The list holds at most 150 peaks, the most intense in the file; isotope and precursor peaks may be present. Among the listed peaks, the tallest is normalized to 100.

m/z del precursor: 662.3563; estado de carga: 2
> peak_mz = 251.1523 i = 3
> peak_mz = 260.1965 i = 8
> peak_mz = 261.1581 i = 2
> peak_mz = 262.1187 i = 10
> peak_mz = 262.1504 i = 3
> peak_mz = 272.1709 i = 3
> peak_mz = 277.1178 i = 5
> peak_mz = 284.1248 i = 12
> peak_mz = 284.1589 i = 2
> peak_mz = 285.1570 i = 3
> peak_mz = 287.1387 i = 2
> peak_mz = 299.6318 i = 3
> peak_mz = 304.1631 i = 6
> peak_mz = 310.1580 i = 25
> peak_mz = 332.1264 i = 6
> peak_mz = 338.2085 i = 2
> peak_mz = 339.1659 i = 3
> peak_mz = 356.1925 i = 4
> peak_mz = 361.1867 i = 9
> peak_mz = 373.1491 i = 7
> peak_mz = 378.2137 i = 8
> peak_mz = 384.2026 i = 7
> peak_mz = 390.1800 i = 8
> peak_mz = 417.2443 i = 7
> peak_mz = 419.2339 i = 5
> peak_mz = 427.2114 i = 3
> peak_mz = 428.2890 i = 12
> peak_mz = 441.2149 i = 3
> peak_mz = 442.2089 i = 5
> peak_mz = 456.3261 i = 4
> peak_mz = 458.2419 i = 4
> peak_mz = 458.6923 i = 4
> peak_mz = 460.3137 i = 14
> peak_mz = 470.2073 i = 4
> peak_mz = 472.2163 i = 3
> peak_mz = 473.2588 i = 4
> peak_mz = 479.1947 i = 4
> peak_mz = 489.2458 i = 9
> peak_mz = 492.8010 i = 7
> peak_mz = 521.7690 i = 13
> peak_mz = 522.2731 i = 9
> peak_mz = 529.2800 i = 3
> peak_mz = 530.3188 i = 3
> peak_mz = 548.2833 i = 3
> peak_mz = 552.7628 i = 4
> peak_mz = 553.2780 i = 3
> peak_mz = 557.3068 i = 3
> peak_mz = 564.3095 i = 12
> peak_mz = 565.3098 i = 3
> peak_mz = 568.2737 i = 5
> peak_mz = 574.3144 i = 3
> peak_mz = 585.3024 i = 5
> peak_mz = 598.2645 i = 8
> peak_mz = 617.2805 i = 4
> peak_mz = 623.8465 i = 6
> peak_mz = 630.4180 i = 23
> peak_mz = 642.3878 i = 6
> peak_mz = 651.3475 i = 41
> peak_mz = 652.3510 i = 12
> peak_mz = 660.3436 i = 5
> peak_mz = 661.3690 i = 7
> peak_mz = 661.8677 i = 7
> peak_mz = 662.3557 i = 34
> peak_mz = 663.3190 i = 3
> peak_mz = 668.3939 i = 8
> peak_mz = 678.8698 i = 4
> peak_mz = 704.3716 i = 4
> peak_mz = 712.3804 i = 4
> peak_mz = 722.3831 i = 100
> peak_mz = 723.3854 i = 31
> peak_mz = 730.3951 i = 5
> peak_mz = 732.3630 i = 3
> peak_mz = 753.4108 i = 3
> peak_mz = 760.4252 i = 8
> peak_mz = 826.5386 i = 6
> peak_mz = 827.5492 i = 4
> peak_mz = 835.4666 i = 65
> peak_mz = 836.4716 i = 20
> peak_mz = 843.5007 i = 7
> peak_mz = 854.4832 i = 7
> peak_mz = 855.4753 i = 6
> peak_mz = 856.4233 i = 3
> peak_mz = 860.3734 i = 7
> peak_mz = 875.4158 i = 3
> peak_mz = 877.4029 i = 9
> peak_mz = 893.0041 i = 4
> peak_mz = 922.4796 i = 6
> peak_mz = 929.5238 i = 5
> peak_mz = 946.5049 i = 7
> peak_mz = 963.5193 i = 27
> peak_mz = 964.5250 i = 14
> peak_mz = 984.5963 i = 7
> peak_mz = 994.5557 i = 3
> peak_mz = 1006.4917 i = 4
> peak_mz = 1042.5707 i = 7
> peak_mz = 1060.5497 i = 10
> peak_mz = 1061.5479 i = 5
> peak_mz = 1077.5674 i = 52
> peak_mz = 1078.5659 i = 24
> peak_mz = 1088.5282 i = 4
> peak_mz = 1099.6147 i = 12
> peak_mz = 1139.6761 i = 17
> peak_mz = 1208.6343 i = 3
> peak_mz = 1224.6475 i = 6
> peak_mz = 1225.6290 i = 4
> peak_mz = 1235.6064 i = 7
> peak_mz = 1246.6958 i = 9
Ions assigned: [(304.16, "y2 +ER"), (417.24, "y3 +L"), (564.31, "y4 +F"), (651.35, "y5 +S"), (722.38, "y6 +A"), (835.47, "y7 +L"), (963.52, "y8 +Q"), (1077.57, "y9 +N"), (1224.65, "y10 +F"), (361.19, "b3 +VFN"), (489.25, "b4 +Q"), (287.14, "y2-NH3"), (704.37, "y6-H2O"), (946.50, "y8-NH3"), (473.26, "y8-H2O 2+"), (1060.55, "y9-NH3"), (472.22, "b4-NH3"), (585.30, "b5-NH3"), (662.36, "precursor 2+"), (261.16, "FL internal"), (262.12, "FN internal"), (356.19, "NQL internal"), (390.18, "FNQ internal"), (565.31, "y4 13C"), (652.35, "y5 13C"), (723.39, "y6 13C"), (836.47, "y7 13C"), (964.53, "y8 13C"), (1061.55, "y9-NH3 13C"), (1078.57, "y9 13C")]
Hits:
1. VFNQLASFLER, very strong, 99%
Modified residues: none; Elemental formula: C61H94N16O17; Calculated mass: 1322.6983 Da; Precursor mass error: -0.2 ppm; Intensity explained: 54%; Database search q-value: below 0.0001
Probably mixed in: AMEFLQKPLSSLVDPIAK/3 at m/z 663.03, with b3 332.13, y4 428.29, b4 479.19, y9 929.52

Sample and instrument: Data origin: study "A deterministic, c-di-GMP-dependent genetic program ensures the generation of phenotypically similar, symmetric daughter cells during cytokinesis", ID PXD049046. Derived from Myxococcus xanthus. Conditions of this sample: material: cells; treatment: biotin 100 µM and cephalexin 35 µg/ml; time: 4 h; medium: 1% CTT liquid medium; extract: streptavidin enrichment of biotinylated proteins, on-bead tryptic digest. Digest: trypsin. Spectra were acquired by HCD fragmentation; the instrument was Orbitrap Exploris 480.